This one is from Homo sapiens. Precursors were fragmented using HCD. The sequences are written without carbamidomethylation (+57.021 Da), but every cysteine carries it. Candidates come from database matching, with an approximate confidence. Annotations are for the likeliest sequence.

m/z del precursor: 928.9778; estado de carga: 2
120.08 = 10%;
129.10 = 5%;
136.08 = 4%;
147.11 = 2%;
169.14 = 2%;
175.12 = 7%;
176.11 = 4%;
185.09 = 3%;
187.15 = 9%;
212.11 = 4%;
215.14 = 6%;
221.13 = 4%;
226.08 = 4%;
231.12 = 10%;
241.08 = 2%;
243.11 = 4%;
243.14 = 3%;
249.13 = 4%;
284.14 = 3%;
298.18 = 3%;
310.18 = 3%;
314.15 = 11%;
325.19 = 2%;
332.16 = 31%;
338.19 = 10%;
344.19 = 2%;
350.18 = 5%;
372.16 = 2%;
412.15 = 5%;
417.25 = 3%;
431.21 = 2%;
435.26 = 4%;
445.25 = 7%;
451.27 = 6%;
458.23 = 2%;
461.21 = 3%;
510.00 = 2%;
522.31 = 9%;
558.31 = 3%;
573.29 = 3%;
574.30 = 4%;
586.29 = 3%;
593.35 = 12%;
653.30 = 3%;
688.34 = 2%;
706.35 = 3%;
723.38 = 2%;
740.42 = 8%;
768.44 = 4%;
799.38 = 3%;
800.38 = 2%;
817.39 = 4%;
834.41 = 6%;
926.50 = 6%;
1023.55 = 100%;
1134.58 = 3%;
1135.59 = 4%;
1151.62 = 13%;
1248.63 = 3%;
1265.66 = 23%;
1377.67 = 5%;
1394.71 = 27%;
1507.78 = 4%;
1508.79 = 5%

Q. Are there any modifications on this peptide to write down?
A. No modifications to list.

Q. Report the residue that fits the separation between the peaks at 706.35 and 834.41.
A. Gap: 128.06 | Match: glutamine (Q) | Residue mass: 128.06

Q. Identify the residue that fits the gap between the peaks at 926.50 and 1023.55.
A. The spacing of 97.05 matches proline (P), whose residue mass is 97.05.

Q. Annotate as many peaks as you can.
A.
175.12 y1 +R
338.19 y2 +Y
451.27 y3 +I
522.31 y4 +A
593.35 y5 +A
740.42 y6 +F
926.50 y7 +W
1023.55 y8 +P
1151.62 y9 +Q
1265.66 y10 +N
1394.71 y11 +E
1507.78 y12 +I
249.13 b2 +FT
350.18 b3 +T
706.35 b6 +IEN
834.41 b7 +Q
1134.58 y9-NH3
1248.63 y10-NH3
1377.67 y11-NH3
231.12 b2-H2O
332.16 b3-H2O
445.25 b4-H2O
574.30 b5-H2O
688.34 b6-H2O
817.39 b7-NH3
221.13 a2
187.15 internal TI-CO
215.14 internal TI
243.11 internal NQ
243.14 internal IE
284.14 internal PW
344.19 internal TIE
372.16 internal ENQ
431.21 internal PWF
458.23 internal TIEN
573.29 internal PWFAA
120.08 immonium F
136.08 immonium Y
1135.59 y9-NH3 isotope
1508.79 y12 isotope

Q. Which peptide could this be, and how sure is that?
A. FTTIENQPWFAAIYR
How sure: 99%

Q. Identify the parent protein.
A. Urokinase-type plasminogen activator (PLAU, P00749), residues 184 to 198.

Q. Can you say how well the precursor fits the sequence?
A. Calculation gives m/z 928.9701, hence an error of +8.2 ppm.

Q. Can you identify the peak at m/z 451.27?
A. m/z 451.27 is identified as y3, representing the last 3 residues (IYR), charge 1+.

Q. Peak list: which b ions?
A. b2, b3, b6 and b7.